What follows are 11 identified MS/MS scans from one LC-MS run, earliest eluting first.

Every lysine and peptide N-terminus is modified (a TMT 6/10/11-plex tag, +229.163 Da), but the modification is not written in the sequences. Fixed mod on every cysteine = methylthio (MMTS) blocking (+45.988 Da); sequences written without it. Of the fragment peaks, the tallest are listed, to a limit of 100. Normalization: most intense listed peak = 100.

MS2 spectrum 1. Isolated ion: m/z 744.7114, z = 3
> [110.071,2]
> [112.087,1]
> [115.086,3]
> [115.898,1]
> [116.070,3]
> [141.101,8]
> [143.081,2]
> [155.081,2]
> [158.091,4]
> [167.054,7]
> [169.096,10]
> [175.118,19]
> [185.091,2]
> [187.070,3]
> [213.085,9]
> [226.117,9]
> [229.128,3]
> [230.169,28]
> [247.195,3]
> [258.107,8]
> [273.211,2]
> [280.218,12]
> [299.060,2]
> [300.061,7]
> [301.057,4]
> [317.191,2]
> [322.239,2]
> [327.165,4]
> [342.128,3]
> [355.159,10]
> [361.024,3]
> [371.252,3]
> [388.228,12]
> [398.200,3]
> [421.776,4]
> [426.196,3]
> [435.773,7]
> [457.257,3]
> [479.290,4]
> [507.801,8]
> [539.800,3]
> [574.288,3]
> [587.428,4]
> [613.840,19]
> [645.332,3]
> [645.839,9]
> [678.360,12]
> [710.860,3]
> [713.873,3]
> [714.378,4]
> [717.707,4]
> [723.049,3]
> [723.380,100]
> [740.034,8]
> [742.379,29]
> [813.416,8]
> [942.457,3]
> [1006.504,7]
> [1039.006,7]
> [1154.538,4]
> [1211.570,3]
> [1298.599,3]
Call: KM[Oxidation]AESGPDEAPAGEAAAR
Est. probability: 0.99
Calculated monoisotopic mass: 2231.1258 Da
Mass error: -6.0 ppm
Matched intensity: 59%
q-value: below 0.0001
Neutral mass: 2231.112 Da
Fragment matches: y1 175.118 | y3 317.191 | y4 388.228 | y6 574.288 | y7 645.332 | y8 742.379 | y9 813.416 | y10 942.457 | y12 1154.538 | y13 1211.570 | y14 1298.599 | b1 587.428 | b6^2+ 539.800 | b8^2+ 645.839 | y1-NH3 158.091 | y2-NH3 229.128 | parent-CH4SO^3+ 723.380 | int PAG 226.117 | int AGE 258.107 | int PDE 342.128 | int PAGE 355.159 | int PAGEA 426.196 | imm(R-NH3) 112.087 | cleaved tag 230.169

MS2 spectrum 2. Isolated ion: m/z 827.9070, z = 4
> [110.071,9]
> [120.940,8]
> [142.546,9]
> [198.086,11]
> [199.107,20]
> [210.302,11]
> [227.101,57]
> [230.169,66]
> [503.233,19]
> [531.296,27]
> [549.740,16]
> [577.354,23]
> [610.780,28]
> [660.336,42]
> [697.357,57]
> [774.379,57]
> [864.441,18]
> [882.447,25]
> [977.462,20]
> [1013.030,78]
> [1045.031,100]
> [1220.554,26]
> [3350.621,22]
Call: ATEENSGSQSPEVSSSDSM[Oxidation]PEGHKK
Est. probability: 0.90
Calculated monoisotopic mass: 3307.6083 Da
Mass error: -2.8 ppm
Matched intensity: 71%
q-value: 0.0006
Neutral mass: 3307.599 Da
Fragment matches: y6^2+ 577.354 | y12^2+ 882.447 | y15^2+ 1045.031 | b3 531.296 | b4 660.336 | b5 774.379 | b10 1220.554 | y15-CH4SO^2+ 1013.030 | int PE-CO 199.107 | int PE 227.101 | imm(H) 110.071 | cleaved tag 230.169

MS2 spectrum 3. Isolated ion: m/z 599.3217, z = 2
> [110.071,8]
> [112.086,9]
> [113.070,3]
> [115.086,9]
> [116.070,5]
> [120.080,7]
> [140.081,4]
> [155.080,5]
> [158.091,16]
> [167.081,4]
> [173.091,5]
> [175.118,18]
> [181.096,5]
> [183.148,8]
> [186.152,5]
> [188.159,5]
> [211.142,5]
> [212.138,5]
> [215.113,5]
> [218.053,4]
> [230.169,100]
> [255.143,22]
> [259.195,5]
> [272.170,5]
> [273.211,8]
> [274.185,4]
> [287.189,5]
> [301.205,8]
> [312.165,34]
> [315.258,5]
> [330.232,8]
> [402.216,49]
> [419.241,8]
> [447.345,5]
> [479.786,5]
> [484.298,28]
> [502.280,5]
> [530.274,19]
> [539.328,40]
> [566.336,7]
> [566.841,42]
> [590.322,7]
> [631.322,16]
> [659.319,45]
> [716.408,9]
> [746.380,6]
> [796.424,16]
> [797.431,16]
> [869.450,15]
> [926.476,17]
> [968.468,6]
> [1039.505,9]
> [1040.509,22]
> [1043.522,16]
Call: GDQEPLGPR
Est. probability: 0.99
Calculated monoisotopic mass: 1196.6352 Da
Mass error: -5.3 ppm
Matched intensity: 64%
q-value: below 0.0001
Neutral mass: 1196.629 Da
Fragment matches: y1 175.118 | y2 272.170 | y5 539.328 | y7 796.424 | b1 287.189 | b2 402.216 | b3 530.274 | b4 659.319 | b6 869.450 | b7 926.476 | y1-NH3 158.091 | y2-NH3 255.143 | y3-NH3 312.165 | a1 259.195 | a3 502.280 | a4 631.322 | parent-H2O^2+ 590.322 | int GP 155.080 | int PL-CO 183.148 | int PL 211.142 | imm(R-NH3) 112.086 | cleaved tag 230.169 | y7 M+1 797.431

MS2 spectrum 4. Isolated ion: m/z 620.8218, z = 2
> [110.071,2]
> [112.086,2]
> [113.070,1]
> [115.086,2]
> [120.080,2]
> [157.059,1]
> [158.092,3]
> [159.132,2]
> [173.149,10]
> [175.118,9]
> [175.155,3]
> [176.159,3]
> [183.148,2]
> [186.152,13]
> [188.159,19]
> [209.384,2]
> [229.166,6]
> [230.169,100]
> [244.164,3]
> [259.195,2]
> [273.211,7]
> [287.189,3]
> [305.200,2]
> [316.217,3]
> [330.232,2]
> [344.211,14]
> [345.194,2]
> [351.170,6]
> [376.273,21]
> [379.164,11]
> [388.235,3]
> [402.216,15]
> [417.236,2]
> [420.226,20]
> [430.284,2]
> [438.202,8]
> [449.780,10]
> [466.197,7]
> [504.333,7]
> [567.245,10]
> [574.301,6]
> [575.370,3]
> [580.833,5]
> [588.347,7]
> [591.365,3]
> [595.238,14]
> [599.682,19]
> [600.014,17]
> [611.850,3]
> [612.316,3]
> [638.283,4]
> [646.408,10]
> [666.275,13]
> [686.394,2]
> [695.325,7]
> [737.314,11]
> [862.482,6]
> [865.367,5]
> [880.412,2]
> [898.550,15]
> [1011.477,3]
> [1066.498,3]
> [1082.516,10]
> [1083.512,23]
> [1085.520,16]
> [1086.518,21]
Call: CSEAAQK
Est. probability: 0.99
Calculated monoisotopic mass: 1239.6357 Da
Mass error: -5.4 ppm
Matched intensity: 42%
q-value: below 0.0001
Neutral mass: 1239.629 Da
Fragment matches: y1 376.273 | y2 504.333 | y3 575.370 | y4 646.408 | y6 862.482 | b1 379.164 | b2 466.197 | b3 595.238 | b4 666.275 | b5 737.314 | b6 865.367 | a1 351.170 | a2 438.202 | a3 567.245 | a4 638.283 | parent-NH3^2+ 612.316 | cleaved tag 230.169

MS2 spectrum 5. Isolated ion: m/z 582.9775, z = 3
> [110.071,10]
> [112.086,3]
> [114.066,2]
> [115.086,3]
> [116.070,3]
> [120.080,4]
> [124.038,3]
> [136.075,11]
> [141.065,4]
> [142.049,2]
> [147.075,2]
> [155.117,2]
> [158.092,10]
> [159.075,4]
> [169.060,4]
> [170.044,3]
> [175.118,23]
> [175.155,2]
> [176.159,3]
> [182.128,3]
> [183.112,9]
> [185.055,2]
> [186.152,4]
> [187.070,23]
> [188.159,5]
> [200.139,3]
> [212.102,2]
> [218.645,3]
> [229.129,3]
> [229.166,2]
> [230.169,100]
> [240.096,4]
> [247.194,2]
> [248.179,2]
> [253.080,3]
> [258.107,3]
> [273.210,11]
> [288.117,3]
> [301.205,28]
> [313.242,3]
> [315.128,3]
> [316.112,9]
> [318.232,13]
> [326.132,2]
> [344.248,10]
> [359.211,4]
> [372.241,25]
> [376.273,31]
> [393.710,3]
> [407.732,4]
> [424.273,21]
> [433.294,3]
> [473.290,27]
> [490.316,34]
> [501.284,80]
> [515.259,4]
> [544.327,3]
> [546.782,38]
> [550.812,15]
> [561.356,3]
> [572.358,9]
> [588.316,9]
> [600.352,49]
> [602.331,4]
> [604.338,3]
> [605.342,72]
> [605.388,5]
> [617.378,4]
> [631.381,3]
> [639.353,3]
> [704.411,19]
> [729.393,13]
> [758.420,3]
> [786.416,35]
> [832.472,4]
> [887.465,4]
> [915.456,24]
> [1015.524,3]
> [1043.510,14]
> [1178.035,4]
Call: AAEVEGEQVDNK
Est. probability: 0.99
Calculated monoisotopic mass: 1745.9201 Da
Mass error: -5.4 ppm
Matched intensity: 71%
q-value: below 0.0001
Neutral mass: 1745.911 Da
Fragment matches: y1 376.273 | y2 490.316 | y3 605.342 | y4 704.411 | y5 832.472 | b1 301.205 | b2 372.241 | b3 501.284 | b4 600.352 | b5 729.393 | b6 786.416 | b7 915.456 | b8 1043.510 | y3-NH3 588.316 | y5-H2O^2+ 407.732 | a1 273.210 | a2 344.248 | a3 473.290 | a4 572.358 | a6 758.420 | a7 887.465 | a8 1015.524 | int EG-CO 159.075 | int EG-H2O 169.060 | int EG 187.070 | int EQ-H2O 240.096 | int EQ 258.107 | int GEQ 315.128 | int EGE 316.112 | cleaved tag 230.169

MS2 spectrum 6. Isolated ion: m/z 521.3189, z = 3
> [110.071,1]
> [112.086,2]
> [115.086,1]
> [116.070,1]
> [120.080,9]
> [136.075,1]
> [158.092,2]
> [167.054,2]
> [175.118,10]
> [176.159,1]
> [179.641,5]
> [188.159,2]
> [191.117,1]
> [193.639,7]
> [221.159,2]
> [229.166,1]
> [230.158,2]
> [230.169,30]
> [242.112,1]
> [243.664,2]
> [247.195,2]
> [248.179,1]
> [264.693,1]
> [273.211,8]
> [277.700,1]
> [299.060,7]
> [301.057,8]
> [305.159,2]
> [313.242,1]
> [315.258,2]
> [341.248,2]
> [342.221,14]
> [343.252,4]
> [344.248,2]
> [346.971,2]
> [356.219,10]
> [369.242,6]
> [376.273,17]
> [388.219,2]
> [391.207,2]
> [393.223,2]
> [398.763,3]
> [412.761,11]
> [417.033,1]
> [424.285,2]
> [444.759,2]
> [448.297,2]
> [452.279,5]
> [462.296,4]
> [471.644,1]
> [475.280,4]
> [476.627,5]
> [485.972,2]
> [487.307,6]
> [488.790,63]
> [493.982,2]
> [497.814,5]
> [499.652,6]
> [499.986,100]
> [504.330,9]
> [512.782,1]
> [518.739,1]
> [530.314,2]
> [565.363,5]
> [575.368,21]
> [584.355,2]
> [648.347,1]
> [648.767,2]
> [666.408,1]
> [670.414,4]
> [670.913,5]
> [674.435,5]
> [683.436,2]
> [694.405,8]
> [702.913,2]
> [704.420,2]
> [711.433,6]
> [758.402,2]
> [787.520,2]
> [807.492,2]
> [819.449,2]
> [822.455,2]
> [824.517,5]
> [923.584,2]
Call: RM[Oxidation]LELVAQK
Est. probability: 0.90
Calculated monoisotopic mass: 1560.9427 Da
Mass error: -5.0 ppm
Matched intensity: 43%
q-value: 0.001
Neutral mass: 1560.935 Da
Fragment matches: y1 376.273 | y2 504.330 | y3 575.368 | y4 674.435 | y5 787.520 | b1^2+ 193.639 | b4^2+ 388.219 | b5^2+ 444.759 | y2-NH3 487.307 | b4-CH4SO 711.433 | b4-NH3 758.402 | b5-CH4SO 824.517 | b6-CH4SO 923.584 | parent-CH4SO^3+ 499.986 | imm(R-NH3) 112.086 | cleaved tag 230.169

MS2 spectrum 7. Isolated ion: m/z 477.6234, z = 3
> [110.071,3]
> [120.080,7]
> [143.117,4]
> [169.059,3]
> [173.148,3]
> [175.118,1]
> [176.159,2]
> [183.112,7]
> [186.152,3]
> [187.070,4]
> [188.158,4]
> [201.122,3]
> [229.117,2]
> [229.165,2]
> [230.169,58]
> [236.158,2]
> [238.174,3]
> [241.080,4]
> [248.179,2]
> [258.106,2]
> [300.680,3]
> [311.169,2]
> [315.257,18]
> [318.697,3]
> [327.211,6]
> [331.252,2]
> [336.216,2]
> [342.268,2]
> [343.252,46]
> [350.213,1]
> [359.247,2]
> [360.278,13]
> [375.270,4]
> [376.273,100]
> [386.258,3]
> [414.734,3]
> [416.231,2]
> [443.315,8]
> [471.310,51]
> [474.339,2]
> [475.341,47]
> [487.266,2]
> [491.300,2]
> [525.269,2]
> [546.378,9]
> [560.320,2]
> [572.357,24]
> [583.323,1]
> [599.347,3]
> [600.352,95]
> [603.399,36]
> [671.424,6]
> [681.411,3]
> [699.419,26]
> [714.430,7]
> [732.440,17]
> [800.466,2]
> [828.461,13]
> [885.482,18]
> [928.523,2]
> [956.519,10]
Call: LQEVEGAVK
Est. probability: 0.99
Calculated monoisotopic mass: 1429.8546 Da
Mass error: -4.4 ppm
Matched intensity: 86%
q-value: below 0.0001
Neutral mass: 1429.848 Da
Fragment matches: y1 376.273 | y2 475.341 | y2^2+ 238.174 | y3 546.378 | y4 603.399 | y5 732.440 | b1 343.252 | b2 471.310 | b3 600.352 | b4 699.419 | b5 828.461 | b6 885.482 | b7 956.519 | y1-NH3 359.247 | y5-H2O 714.430 | b3-NH3 583.323 | b4-H2O 681.411 | a1 315.257 | a2 443.315 | a3 572.357 | a4 671.424 | a5 800.466 | a7 928.523 | int EG-H2O 169.059 | int EG 187.070 | int EV-CO 201.122 | int EV 229.117 | int QE 258.106 | cleaved tag 230.169

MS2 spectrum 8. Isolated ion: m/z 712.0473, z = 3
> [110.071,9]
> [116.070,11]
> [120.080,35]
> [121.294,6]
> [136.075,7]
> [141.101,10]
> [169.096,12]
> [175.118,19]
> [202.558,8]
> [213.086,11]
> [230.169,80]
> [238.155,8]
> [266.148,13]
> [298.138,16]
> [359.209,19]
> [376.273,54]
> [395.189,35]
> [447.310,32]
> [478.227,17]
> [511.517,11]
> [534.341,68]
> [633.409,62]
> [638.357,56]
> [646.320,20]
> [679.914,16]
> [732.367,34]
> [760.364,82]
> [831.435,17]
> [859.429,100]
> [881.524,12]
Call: ETEGNVPPAETFVSAK
Est. probability: 0.99
Calculated monoisotopic mass: 2133.1359 Da
Mass error: -7.4 ppm
Matched intensity: 86%
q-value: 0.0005
Neutral mass: 2133.120 Da
Fragment matches: y1 376.273 | y2 447.310 | y3 534.341 | y4 633.409 | y6 881.524 | y10^2+ 638.357 | b1 359.209 | b4 646.320 | b5 760.364 | b6 859.429 | a5 732.367 | a6 831.435 | int PA-CO 141.101 | int PA 169.096 | int PPA 266.148 | int PAE 298.138 | int PPAE 395.189 | imm(F) 120.080 | cleaved tag 230.169

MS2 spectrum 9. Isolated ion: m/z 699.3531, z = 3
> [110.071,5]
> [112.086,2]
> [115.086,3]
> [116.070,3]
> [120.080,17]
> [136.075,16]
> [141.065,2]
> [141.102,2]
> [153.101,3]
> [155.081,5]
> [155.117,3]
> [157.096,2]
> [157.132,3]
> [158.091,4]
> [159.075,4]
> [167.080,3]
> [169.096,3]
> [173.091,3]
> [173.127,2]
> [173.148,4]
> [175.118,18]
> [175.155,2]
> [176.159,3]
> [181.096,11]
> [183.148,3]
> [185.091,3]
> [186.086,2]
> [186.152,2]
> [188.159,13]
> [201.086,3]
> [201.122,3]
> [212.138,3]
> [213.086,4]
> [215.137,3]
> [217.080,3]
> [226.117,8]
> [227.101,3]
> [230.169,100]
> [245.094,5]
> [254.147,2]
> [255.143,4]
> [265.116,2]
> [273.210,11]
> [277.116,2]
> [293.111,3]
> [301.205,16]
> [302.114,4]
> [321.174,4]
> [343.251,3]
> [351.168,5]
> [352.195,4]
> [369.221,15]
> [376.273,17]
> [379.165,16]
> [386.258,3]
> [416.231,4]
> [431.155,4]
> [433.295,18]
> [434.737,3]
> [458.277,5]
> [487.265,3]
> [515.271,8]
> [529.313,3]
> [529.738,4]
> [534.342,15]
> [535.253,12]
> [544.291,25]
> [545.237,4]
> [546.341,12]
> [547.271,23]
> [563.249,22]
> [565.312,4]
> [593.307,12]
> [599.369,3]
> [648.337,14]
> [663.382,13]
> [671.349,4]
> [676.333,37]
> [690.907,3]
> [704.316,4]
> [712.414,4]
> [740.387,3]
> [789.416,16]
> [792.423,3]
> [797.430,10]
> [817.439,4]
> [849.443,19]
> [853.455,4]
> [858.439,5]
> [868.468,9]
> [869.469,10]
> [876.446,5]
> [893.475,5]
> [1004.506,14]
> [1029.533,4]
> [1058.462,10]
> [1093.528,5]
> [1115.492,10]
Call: GEAGPVGAIGPAGECSVPPR
Est. probability: 0.99
Calculated monoisotopic mass: 2095.0393 Da
Mass error: -0.9 ppm
Matched intensity: 30%
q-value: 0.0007
Neutral mass: 2095.037 Da
Fragment matches: y1 175.118 | y3 369.221 | y6 704.316 | y10 1058.462 | y10^2+ 529.738 | y11 1115.492 | b2 416.231 | b3 487.265 | b4 544.291 | b7 797.430 | b8 868.468 | y1-NH3 158.091 | y2-NH3 255.143 | y3-NH3 352.195 | imm(R-NH3) 112.086 | cleaved tag 230.169 | b8 M+1 869.469

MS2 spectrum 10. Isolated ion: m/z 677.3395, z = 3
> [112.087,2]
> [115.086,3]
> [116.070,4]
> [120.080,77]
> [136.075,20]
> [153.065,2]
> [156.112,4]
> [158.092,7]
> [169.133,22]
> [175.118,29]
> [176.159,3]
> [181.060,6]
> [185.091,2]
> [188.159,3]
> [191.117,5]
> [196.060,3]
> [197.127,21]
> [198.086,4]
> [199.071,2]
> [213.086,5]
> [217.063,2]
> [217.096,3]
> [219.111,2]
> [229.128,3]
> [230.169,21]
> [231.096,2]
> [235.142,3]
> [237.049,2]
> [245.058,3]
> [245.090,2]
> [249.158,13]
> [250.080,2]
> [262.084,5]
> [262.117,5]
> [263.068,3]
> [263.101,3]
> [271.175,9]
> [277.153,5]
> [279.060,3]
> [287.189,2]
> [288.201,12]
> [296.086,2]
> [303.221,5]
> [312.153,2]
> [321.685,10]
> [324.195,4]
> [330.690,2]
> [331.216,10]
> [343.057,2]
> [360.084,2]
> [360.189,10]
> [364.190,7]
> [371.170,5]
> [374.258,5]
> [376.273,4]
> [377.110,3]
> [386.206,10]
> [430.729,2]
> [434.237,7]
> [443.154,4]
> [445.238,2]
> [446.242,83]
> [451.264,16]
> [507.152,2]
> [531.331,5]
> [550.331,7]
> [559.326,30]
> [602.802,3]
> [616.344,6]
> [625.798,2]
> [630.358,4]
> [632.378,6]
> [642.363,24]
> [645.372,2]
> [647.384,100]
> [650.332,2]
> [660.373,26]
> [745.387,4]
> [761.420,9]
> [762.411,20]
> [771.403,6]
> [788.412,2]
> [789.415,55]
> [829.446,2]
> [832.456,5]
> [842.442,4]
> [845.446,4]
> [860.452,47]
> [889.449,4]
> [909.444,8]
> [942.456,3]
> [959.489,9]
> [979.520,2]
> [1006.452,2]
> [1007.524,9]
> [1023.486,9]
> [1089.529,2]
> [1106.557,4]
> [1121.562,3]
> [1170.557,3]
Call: TDLTEAFNM[Oxidation]DPVYLR
Est. probability: 0.99
Calculated monoisotopic mass: 2029.0029 Da
Mass error: -3.1 ppm
Matched intensity: 84%
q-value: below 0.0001
Neutral mass: 2028.997 Da
Fragment matches: y1 175.118 | y2 288.201 | y3 451.264 | y4 550.331 | y5 647.384 | y5^2+ 324.195 | y6 762.411 | y7 909.444 | y8 1023.486 | y9 1170.557 | b1 331.216 | b2 446.242 | b3 559.326 | b4 660.373 | b5 789.415 | b6 860.452 | b7 1007.524 | b8 1121.562 | y1-NH3 158.092 | y2-NH3 271.175 | y3-NH3 434.237 | y5-NH3 630.358 | y6-NH3 745.387 | y7-CH4SO 845.446 | y8-CH4SO 959.489 | y8-NH3 1006.452 | y9-CH4SO 1106.557 | b4-H2O 642.363 | b5-H2O 771.403 | b6-H2O 842.442 | a1 303.221 | a3 531.331 | a4 632.378 | a5 761.420 | a6 832.456 | a7 979.520 | int PV-CO 169.133 | int DP-CO 185.091 | int AF-CO 191.117 | int PV 197.127 | int DP 213.086 | int AF 219.111 | int TE 231.096 | int YL-CO 249.158 | int NM[Oxidation] 262.084 | int FN 262.117 | int M[Oxidation]D 263.068 | int YL 277.153 | int DPV 312.153 | int PVY 360.189 | int NM[Oxidation]D 377.110 | imm(R-NH3) 112.087 | imm(F) 120.080 | imm(Y) 136.075 | cleaved tag 230.169

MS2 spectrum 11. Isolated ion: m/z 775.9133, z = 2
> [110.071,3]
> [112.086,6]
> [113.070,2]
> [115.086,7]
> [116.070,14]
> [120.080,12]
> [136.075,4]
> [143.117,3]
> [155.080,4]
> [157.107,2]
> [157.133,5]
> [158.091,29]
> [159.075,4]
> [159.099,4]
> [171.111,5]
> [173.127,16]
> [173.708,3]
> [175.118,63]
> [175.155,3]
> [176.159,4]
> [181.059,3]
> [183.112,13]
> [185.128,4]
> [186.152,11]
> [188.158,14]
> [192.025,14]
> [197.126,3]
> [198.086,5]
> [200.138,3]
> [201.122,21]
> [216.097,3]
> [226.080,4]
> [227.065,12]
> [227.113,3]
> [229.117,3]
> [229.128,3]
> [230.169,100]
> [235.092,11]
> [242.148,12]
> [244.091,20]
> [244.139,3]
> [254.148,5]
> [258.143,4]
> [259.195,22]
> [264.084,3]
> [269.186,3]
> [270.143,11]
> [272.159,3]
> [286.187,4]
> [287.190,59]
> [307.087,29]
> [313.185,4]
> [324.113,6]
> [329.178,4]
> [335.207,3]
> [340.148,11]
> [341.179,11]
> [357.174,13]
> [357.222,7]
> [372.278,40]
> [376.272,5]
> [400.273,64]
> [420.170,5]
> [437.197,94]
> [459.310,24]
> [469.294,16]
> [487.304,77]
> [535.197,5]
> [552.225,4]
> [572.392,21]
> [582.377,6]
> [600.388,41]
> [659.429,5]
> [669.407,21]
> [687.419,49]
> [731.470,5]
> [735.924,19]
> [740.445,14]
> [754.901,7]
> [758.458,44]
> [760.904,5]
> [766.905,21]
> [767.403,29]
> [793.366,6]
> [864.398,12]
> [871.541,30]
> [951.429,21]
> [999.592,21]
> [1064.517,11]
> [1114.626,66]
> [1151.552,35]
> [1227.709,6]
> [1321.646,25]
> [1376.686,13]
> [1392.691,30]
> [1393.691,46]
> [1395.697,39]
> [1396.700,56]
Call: GLSLSALQDLCR
Est. probability: 0.99
Calculated monoisotopic mass: 1549.8159 Da
Mass error: -2.5 ppm
Matched intensity: 72%
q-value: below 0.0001
Neutral mass: 1549.812 Da
Fragment matches: y1 175.118 | y2 324.113 | y3 437.197 | y4 552.225 | y6 793.366 | y7 864.398 | y8 951.429 | y9 1064.517 | y10 1151.552 | b1 287.190 | b2 400.273 | b3 487.304 | b4 600.388 | b5 687.419 | b6 758.458 | b7 871.541 | b8 999.592 | b9 1114.626 | b10 1227.709 | y1-H2O 157.107 | y1-NH3 158.091 | y2-NH3 307.087 | y3-NH3 420.170 | y4-NH3 535.197 | b3-H2O 469.294 | b4-H2O 582.377 | b5-H2O 669.407 | b6-H2O 740.445 | a1 259.195 | a2 372.278 | a3 459.310 | a4 572.392 | a5 659.429 | parent-H2O^2+ 766.905 | parent-NH3^2+ 767.403 | int AL-CO 157.133 | int SA 159.075 | int LS-CO 173.127 | int LS-H2O 183.112 | int AL 185.128 | int LS 201.122 | int QD-CO 216.097 | int DL 229.117 | int LQ 242.148 | int QD 244.091 | int LSA-H2O 254.148 | int LSA 272.159 | int ALQ 313.185 | int LQD 357.174 | imm(R-NH3) 112.086 | cleaved tag 230.169

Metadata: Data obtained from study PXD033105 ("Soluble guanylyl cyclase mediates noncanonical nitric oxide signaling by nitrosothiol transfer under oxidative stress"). Species in the dataset: Mus musculus and Rattus norvegicus. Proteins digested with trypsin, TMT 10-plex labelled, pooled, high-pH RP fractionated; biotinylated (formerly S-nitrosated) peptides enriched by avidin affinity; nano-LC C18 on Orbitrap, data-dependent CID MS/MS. The enzyme used for digestion was trypsin. The instrument used was Q Exactive HF.